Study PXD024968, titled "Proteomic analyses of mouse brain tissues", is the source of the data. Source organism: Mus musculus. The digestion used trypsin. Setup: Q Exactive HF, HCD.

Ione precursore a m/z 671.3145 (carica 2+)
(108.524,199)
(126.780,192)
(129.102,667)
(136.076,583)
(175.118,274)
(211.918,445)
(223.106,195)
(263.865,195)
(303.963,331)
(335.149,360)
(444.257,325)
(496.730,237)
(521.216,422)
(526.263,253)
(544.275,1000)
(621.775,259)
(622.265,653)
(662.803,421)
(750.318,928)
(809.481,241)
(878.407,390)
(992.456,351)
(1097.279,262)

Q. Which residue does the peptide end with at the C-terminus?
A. It is arginine (R).

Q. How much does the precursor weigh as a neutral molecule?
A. 1340.614 Da, the result of (m/z minus 1.00728) times 2.

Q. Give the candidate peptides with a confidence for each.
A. VSYNKQTGEC[Carbamidomethyl]R [very strong]

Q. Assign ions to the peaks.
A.
imm(Y) 136.076
y1 175.118
y2 335.149
y8^2 496.730
y4 521.216
y10^2 621.775
y5 622.265
prec-NH3^2 662.803
y6 750.318
y7 878.407
y8 992.456

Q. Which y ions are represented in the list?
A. y1, y2, y4, y5, y6, y7, y8 and y10.

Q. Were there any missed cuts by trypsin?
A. 1 found, after K5.